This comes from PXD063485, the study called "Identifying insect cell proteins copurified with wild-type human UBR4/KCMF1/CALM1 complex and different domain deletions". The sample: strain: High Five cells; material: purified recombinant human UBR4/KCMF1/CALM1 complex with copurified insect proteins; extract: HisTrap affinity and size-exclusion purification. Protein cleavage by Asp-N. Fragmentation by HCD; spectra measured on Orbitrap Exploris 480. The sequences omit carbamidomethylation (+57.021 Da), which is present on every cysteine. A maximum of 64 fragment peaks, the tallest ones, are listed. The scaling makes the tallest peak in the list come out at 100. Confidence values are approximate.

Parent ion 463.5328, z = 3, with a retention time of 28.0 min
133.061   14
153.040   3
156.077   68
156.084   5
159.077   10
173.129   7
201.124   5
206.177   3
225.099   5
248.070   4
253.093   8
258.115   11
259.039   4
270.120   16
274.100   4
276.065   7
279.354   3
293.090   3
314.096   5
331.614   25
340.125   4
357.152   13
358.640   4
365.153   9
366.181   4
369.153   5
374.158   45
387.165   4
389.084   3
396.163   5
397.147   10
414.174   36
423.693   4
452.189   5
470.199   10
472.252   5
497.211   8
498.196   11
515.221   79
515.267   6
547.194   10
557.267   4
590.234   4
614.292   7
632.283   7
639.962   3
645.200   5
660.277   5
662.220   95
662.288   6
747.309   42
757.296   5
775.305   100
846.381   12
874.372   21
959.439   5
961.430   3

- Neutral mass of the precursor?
  The neutral mass is 1387.577 Da, from (m/z − 1.00728) × 3.

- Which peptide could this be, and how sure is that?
  DCDRDLVTGSNH [confident, 99%]

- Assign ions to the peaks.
  775.305 b6 | 662.220 b5 | 515.221 y5 | 156.077 y1 | 747.309 a6 | 414.174 y4 | 331.614 b5 2+ | 874.372 b7 | 270.120 y2 | 357.152 y3 | 846.381 a7 | 258.115 y5 2+ | 498.196 y5-NH3 | 547.194 b4 | 397.147 y4-NH3 | 159.077 internal-TG | 253.093 y2-NH3 | 497.211 y5-H2O | 614.292 y6 | 173.129 internal-VT-CO | 276.065 b2 | 201.124 internal-VT | 396.163 y4-H2O | 757.296 b6-H2O | 645.200 b5-NH3 | 248.070 a2 | 274.100 b4 2+ | 387.165 internal-DRD | 340.125 y3-NH3 | 557.267 y10 2+

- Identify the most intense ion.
  The annotation at m/z 775.305 is b6, which stands for the first 6 residues (DCDRDL), charge 1+.